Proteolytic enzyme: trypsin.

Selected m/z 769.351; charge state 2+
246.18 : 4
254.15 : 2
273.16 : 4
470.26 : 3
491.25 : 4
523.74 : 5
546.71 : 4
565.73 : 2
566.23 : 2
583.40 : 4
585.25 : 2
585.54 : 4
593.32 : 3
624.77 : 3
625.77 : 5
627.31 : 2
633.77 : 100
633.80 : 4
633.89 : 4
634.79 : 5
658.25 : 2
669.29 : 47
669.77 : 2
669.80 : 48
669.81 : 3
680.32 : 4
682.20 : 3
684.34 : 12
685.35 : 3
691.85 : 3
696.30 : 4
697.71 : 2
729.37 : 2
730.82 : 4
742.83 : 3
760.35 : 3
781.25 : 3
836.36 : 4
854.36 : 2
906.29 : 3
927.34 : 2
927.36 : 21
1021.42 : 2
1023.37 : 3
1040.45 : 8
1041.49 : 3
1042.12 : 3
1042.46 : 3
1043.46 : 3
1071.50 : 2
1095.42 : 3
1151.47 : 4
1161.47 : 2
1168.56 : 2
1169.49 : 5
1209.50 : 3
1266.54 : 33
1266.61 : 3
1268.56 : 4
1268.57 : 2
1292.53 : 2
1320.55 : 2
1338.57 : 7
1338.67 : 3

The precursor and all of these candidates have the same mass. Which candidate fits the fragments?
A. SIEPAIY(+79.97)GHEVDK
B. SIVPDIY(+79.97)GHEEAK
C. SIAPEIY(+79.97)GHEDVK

C = SIAPEIY(+79.97)GHEDVK. Matched ions (b and y): 7 for A, 3 for B and 13 for C.

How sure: very strong, 99%
Fragment annotation: y2 246.18 | b3-H2O 254.15 | y9^2+ 585.25 | b6-H2O 593.32 | y10-H2O^2+ 624.77 | y5 627.31 | y10^2+ 633.77 | y11^2+ 669.29 | y11^2+ isotope 669.80 | y6 684.34 | b12^2+ 696.30 | parent-H2O^2+ 760.35 | b7-H2O 836.36 | b7 854.36 | y7 927.36 | y8 1040.45 | y9-H2O 1151.47 | y9 1169.49 | y10 1266.54 | b11 1292.53 | y11-NH3 1320.55